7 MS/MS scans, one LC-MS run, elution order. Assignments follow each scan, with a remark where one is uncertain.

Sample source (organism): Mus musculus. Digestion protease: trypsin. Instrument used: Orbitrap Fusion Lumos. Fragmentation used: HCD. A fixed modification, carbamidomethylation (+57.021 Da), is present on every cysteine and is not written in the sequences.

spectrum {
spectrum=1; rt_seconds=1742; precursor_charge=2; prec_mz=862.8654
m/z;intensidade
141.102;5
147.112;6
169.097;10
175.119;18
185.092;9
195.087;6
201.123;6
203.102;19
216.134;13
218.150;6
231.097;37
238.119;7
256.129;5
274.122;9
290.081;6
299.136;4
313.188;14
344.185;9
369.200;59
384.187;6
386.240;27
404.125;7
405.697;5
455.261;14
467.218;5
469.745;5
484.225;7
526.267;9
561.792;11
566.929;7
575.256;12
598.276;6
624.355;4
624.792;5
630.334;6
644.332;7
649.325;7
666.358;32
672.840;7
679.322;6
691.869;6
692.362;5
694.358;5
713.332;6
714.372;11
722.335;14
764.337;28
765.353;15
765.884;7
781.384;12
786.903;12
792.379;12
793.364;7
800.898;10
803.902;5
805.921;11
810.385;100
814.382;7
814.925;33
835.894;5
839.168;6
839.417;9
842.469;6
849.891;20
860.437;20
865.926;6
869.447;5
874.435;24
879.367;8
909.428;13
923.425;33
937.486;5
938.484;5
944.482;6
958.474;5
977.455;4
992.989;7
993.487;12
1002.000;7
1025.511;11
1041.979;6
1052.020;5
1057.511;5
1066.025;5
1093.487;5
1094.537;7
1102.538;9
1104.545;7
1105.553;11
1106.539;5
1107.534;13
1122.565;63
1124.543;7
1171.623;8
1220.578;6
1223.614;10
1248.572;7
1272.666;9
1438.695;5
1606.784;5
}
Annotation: 147.112 y1 +K | 218.150 y2 +A | 386.240 y4 +PA | 764.337 y7 +PNS[Phospho] | 879.367 y8 +D | 231.097 b2 +TE | 344.185 b3 +L | 201.123 y2-NH3 | 455.261 y5-H3PO4 | 666.358 y7-H3PO4 | 781.384 y8-H3PO4 | 203.102 a2
Best match: TELCENVDPNS[Phospho]PAAK [0.99]
Order not fixed by the main ion series: T1-E2, C4-V7, P9-S11, P12-A13

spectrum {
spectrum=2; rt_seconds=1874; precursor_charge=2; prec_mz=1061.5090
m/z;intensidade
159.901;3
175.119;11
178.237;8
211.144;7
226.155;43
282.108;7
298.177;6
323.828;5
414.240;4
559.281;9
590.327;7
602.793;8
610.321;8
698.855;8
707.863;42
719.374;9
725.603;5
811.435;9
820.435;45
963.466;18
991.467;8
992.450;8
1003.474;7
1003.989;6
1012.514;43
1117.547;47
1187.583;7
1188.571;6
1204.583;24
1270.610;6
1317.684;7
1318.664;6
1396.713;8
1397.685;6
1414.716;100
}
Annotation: 175.119 y1 +R | 590.327 y5 | 719.374 y6 +E | 1117.547 y10 | 559.281 y10++ | 1204.583 y11 +S | 602.793 y11++ | 1414.716 y13 +PL | 707.863 y13++ | 820.435 y15++ +PK | 414.240 y3-H2O | 1003.474 y9-NH3 | 1396.713 y13-H2O | 1397.685 y13-NH3 | 698.855 y13-H2O++ | 811.435 y15-H2O++ | 610.321 b6-H3PO4 | 1012.514 prec-H3PO4++ | 211.144 internal PL | 226.155 internal PK | 298.177 internal PLS
Best match: S[Phospho]LSDPKPLSPTAEESAKER [0.50]; SLS[Phospho]DPKPLSPTAEESAKER [0.35]

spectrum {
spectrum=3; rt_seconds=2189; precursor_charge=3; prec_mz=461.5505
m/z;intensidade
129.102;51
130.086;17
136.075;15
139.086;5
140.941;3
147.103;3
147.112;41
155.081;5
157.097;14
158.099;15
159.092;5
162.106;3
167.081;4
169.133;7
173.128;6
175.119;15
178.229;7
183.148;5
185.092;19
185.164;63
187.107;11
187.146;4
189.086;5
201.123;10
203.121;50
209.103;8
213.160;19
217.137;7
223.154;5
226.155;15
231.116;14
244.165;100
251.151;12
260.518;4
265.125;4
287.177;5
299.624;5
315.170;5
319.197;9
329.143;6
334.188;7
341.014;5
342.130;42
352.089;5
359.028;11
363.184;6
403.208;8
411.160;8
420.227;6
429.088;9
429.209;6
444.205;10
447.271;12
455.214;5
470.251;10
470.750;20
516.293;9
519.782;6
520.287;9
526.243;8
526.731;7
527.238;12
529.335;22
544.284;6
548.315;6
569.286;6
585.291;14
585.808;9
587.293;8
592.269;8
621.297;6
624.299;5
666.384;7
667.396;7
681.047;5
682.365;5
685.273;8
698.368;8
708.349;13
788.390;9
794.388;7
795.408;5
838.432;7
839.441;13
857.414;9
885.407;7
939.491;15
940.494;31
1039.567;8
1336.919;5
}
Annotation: 147.112 y1 +K | 244.165 y2 +P | 585.291 y5 +PED | 698.368 y6 +L | 185.092 b2 +SP | 352.089 b3 +S[Phospho] | 685.273 b6 +PVH | 129.102 y1-H2O | 130.086 y1-NH3 | 226.155 y2-H2O | 167.081 b2-H2O | 587.293 b6-H3PO4 | 157.097 a2 | 334.188 internal PVH | 342.130 internal PED | 447.271 internal PVHL | 455.214 internal LPED
Best match: SPS[Phospho]PVHLPEDPK [0.65]; S[Phospho]PSPVHLPEDPK [0.35]

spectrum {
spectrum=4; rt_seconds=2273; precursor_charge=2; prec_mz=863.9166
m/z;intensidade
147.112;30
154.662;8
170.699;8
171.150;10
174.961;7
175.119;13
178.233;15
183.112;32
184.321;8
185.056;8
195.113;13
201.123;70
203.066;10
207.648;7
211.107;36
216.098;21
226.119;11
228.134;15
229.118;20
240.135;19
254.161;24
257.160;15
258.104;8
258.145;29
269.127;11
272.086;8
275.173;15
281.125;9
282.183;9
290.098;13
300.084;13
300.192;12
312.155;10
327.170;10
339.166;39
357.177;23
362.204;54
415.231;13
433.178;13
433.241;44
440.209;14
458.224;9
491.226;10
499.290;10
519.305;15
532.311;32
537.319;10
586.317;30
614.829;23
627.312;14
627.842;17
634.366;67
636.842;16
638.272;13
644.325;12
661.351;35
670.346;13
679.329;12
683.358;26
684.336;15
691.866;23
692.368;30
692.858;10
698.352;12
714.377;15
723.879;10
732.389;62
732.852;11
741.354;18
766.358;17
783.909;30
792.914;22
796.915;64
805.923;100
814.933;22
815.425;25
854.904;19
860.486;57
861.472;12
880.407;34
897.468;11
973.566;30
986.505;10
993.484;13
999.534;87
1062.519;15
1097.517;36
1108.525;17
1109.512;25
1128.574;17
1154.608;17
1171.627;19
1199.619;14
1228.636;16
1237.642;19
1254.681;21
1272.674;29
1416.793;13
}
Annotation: 147.112 y1 +K | 275.173 y2 +Q | 362.204 y3 +S | 433.241 y4 +A | 532.311 y5 +V | 661.351 y6 +E | 732.389 y7 +A | 860.486 y8 +K | 973.566 y9 +L | 229.118 b2 +EV | 357.177 b3 +Q | 458.224 b4 +T | 257.160 y2-H2O | 258.145 y2-NH3 | 415.231 y4-H2O | 644.325 y6-NH3 | 714.377 y7-H2O | 1171.627 y11-H3PO4 | 586.317 y11-H3PO4++ | 1272.674 y12-H3PO4 | 636.842 y12-H3PO4++ | 741.354 y13-NH3++ | 211.107 b2-H2O | 339.166 b3-H2O | 440.209 b4-H2O | 897.468 b8-H3PO4 | 201.123 a2 | 814.933 prec-H3PO4++ | 854.904 prec-H2O++
Best match: EVQTS[Phospho]ELKAEVASQK [0.99]
Order not fixed by the main ion series: E1-V2, S5-E6

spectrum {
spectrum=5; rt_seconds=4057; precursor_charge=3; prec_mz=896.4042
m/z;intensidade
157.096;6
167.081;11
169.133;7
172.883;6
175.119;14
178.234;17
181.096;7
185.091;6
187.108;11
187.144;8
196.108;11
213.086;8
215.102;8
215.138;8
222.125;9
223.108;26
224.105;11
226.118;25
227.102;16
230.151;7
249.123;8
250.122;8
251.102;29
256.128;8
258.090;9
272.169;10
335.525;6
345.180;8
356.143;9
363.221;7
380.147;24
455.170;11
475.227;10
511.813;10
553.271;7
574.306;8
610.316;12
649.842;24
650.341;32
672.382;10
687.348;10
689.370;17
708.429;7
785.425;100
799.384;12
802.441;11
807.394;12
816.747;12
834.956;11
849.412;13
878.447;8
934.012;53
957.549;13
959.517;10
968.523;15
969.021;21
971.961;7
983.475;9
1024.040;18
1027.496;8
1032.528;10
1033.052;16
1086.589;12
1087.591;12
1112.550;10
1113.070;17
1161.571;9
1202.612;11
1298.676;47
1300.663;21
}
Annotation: 175.119 y1 +R | 363.221 y6++ | 511.813 y9++ +PSL | 672.382 y12++ +YSA | 785.425 y14++ +PE | 834.956 y15++ +V | 934.012 y17++ +PT | 1161.571 y20++ +CQS[Phospho] | 708.429 y6-NH3 | 968.523 y18-H3PO4++ | 1032.528 y19-H3PO4++ | 1112.550 y20-H3PO4++ | 380.147 internal EYS | 969.021 y18-H3PO4++ 13C
Best match: TS[Phospho]PCQS[Phospho]PTVPEYSAPSLPIRPSR [0.70]; T[Phospho]SPCQS[Phospho]PTVPEYSAPSLPIRPSR [0.15]

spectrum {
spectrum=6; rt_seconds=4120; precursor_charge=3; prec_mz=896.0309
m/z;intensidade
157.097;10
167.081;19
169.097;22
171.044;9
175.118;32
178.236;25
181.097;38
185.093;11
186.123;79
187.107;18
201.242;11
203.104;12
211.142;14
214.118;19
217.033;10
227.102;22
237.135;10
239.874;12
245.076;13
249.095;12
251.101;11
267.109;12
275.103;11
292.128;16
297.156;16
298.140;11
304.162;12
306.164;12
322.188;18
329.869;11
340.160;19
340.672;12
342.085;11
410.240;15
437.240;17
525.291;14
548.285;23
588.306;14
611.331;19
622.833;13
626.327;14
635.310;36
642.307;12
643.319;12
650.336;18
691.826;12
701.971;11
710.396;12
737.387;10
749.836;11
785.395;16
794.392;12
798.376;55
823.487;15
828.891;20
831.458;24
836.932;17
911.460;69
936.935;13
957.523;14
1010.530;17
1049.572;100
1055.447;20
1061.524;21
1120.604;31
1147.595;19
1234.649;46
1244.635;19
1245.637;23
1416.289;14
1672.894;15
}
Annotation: 175.118 y1 +R | 322.188 y2 +F | 548.285 y4 +PE | 635.310 y5 +S | 798.376 y6 +Y | 911.460 y7 +L | 1010.530 y8 +V | 1147.595 y9 +H | 1244.635 y10 +P | 622.833 y10++ | 794.392 y14++ | 214.118 b2 +NV | 828.891 y15-H3PO4++ | 297.156 b3-H2O | 298.140 b3-NH3 | 186.123 a2 | 1245.637 y10 13C
Best match: NVTESS[Phospho]SFS[Phospho]GGDNPHVLYSPEFR [0.35]; NVTES[Phospho]SSFS[Phospho]GGDNPHVLYSPEFR [0.30]; NVTESSS[Phospho]FS[Phospho]GGDNPHVLYSPEFR [0.15]; NVT[Phospho]ESSSFS[Phospho]GGDNPHVLYSPEFR [0.10]

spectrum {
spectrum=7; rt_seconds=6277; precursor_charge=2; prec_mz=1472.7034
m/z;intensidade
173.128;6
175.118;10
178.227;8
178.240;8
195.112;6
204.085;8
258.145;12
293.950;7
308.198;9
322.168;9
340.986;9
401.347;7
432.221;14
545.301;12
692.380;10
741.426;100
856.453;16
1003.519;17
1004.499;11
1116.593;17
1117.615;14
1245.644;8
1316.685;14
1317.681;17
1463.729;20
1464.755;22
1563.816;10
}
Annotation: 175.118 y1 +R | 432.221 y3 +QE | 545.301 y4 +I | 741.426 y6 +PV | 856.453 y7 +D | 1003.519 y8 +F | 1116.593 y9 +L | 1245.644 y10 +E | 1316.685 y11 +A | 1463.729 y12 +F | 258.145 b3 +TVG | 173.128 a2 | 1317.681 y11 13C
Best match: TVGMVAGDEETYEVFAELFDPVIQER [0.90]
Order not fixed by the main ion series: T1-G3, M4-V14, P21-V22, Q24-E25